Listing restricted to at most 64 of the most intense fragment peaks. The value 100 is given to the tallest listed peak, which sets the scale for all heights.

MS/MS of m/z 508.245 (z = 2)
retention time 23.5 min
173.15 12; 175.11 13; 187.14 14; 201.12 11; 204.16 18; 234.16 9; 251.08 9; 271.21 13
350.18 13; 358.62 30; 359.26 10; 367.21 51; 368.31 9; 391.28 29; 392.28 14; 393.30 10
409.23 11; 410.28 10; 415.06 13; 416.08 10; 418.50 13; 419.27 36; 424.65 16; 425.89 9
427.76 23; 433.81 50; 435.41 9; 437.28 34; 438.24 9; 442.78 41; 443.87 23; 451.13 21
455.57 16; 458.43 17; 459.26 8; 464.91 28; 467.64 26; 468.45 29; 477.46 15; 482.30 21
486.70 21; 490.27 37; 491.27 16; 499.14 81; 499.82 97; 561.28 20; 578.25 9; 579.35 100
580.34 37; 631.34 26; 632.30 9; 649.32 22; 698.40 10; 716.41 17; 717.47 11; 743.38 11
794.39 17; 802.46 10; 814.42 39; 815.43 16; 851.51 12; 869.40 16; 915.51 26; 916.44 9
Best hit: EGIHPN(+0.98)YGK (confident)
Formula: C45H66N12O15
Monoisotopic mass: 1014.4771 Da
Backbone bonds with an ion: 7 of 8
Precursor neutral mass: 1014.475 Da
Annotated peaks:
173.15 12 unassigned; 175.11 13 unassigned; 187.14 14 b2+; 201.12 11 unassigned; 204.16 18 y2+; 234.16 9 unassigned; 251.08 9 unassigned; 271.21 13 unassigned
350.18 13 unassigned; 358.62 30 unassigned; 359.26 10 unassigned; 367.21 51 y3+; 368.31 9 y3+ isotope; 391.28 29 unassigned; 392.28 14 unassigned; 393.30 10 unassigned
409.23 11 unassigned; 410.28 10 unassigned; 415.06 13 unassigned; 416.08 10 unassigned; 418.50 13 unassigned; 419.27 36 b4-H2O+; 424.65 16 unassigned; 425.89 9 unassigned
427.76 23 unassigned; 433.81 50 unassigned; 435.41 9 unassigned; 437.28 34 b4+; 438.24 9 b4+ isotope; 442.78 41 unassigned; 443.87 23 unassigned; 451.13 21 unassigned
455.57 16 unassigned; 458.43 17 unassigned; 459.26 8 unassigned; 464.91 28 unassigned; 467.64 26 unassigned; 468.45 29 unassigned; 477.46 15 unassigned; 482.30 21 y4+
486.70 21 unassigned; 490.27 37 unassigned; 491.27 16 unassigned; 499.14 81 prec-H2O++; 499.82 97 unassigned; 561.28 20 unassigned; 578.25 9 unassigned; 579.35 100 y5+
580.34 37 y5+ isotope; 631.34 26 b6-H2O+; 632.30 9 unassigned; 649.32 22 b6+; 698.40 10 unassigned; 716.41 17 y6+; 717.47 11 unassigned; 743.38 11 unassigned
794.39 17 b7-H2O+; 802.46 10 unassigned; 814.42 39 unassigned; 815.43 16 unassigned; 851.51 12 b8-H2O+; 869.40 16 b8+; 915.51 26 unassigned; 916.44 9 unassigned

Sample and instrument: Conditions of this sample: organism: enrichment culture (Acetobacterium wieringae and Comamonas sp.); material: cells; medium: H2/bicarbonate minimal medium; treatment: isoprene; time: 10 days. Digestion was done with trypsin. The peptide ions were fragmented by HCD; the mass spectrometer was Orbitrap Fusion Lumos. Fragment masses are of low resolution, good to about 0.5 m/z.